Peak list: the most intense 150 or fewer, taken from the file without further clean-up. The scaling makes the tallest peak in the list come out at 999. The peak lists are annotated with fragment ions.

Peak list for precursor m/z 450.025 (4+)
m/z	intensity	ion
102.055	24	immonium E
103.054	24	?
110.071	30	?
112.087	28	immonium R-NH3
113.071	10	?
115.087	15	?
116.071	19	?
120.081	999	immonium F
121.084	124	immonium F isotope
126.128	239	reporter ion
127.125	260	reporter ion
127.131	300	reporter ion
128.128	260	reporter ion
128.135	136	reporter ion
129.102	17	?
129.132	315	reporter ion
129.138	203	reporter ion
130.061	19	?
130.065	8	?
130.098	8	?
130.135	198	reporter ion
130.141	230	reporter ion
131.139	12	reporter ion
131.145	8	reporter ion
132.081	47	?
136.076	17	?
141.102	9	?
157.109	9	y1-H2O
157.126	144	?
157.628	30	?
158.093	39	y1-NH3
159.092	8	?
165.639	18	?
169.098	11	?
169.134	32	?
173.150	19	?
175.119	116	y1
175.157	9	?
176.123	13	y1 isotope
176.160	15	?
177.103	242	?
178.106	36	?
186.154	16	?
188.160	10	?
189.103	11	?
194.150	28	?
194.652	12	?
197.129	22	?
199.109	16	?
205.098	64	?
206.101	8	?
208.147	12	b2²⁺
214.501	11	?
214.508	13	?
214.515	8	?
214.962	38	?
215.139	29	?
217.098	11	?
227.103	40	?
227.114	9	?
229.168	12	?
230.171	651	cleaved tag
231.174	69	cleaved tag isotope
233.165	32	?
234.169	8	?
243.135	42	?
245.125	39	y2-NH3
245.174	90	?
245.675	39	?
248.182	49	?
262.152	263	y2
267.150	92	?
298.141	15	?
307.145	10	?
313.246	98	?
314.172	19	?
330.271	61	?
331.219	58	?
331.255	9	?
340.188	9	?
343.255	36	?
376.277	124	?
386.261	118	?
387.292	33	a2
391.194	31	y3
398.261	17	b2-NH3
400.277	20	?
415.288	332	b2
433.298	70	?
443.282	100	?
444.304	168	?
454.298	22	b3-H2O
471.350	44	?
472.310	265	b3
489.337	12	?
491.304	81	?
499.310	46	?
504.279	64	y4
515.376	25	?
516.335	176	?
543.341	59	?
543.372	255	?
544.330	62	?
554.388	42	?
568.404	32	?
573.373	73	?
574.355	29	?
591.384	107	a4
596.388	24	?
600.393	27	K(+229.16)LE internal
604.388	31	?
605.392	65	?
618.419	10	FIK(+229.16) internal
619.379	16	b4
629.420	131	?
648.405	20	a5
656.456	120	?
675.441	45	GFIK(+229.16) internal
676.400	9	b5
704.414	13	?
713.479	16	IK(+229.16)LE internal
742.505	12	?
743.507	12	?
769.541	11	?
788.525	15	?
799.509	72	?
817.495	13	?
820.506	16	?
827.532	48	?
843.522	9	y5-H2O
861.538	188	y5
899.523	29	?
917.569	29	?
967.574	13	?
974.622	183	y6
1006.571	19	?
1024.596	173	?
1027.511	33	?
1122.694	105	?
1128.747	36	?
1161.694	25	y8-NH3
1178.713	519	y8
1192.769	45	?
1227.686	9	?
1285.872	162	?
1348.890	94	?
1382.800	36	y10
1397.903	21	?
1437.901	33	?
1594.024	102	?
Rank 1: GK(+229.16)GFGFIK(+229.16)LESR [0.99]
Mods: a TMT 6/10/11-plex tag on K2 and a TMT 6/10/11-plex tag on K8
Formula: C78[13C]8H139N19[15N]2O20
Bonds covered: 10 of 11
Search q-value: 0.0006
Neutral mass: 1796.071 Da
Order not shown by the fragments: G1-K2

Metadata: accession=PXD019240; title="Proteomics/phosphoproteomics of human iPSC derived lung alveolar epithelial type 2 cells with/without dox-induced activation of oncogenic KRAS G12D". The sample derives from Homo sapiens. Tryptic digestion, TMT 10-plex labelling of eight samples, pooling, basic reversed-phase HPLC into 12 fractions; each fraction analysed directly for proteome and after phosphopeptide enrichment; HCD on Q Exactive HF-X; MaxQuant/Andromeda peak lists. Conditions of this sample: strain: iPSC line with NKX2-1 GFP and SFTPC tdTomato reporters; material: iPSC-derived alveolar epithelial type 2 cells; genotype: doxycycline-inducible KRAS G12D in AAVS1; extract: whole proteome; tmt mix: doxycycline vs vehicle. The digest was prepared with trypsin. The measurements were made on Q Exactive HF-X. Fragment m/z values are singly charged equivalents where a charge could be assigned, and as recorded otherwise.